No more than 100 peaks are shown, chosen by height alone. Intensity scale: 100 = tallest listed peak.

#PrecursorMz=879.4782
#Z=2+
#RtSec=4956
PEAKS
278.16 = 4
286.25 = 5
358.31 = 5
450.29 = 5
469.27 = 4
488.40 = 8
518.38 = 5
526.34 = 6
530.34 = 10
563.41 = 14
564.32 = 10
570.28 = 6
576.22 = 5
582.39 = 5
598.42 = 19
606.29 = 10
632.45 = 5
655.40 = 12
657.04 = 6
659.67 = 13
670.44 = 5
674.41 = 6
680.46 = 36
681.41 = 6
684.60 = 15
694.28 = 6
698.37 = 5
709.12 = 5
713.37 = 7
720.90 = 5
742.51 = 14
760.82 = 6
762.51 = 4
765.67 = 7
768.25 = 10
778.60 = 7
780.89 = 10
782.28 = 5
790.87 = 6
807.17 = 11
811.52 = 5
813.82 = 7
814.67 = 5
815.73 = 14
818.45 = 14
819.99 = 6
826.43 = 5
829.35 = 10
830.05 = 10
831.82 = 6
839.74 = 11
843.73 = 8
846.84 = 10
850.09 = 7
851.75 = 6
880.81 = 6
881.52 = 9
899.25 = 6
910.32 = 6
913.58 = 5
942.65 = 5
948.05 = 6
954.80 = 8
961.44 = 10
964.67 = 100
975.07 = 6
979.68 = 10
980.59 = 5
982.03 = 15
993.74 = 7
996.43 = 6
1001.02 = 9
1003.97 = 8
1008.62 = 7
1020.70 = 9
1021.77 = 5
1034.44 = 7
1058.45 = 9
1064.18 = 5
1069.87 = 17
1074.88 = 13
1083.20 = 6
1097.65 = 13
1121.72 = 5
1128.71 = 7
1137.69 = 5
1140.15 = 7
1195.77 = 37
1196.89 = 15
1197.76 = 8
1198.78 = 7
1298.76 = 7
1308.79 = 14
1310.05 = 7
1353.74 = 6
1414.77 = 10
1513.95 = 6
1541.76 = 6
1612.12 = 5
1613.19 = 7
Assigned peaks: 450.29 -> y4, 563.41 -> y5 +I, 1074.88 -> y10, 680.46 -> y12(2+) +ER, 684.60 -> b6, 979.68 -> b9 +PVV, 1195.77 -> b11 +TD, 598.42 -> b11(2+), 1308.79 -> b12 +I, 762.51 -> y7-NH3, 980.59 -> b9 iso1, 1196.89 -> b11 iso1
Rank 1: AVLDERPVVTDITMAK (probable)
Organism: Haloferax volcanii
Measured neutral mass: 1756.942 Da

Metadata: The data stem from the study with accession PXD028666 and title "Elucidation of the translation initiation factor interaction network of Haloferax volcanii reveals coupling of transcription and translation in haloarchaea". The sample was taken from Haloferax volcanii. Recorded for this sample: material: cytoplasmic extract, nickel affinity eluate; extract: His6-tag co-affinity isolation, tryptic digest. Proteolysis: trypsin. Acquisition: CID on LTQ Orbitrap Velos. MS2 resolution: low (0.5 m/z tolerance).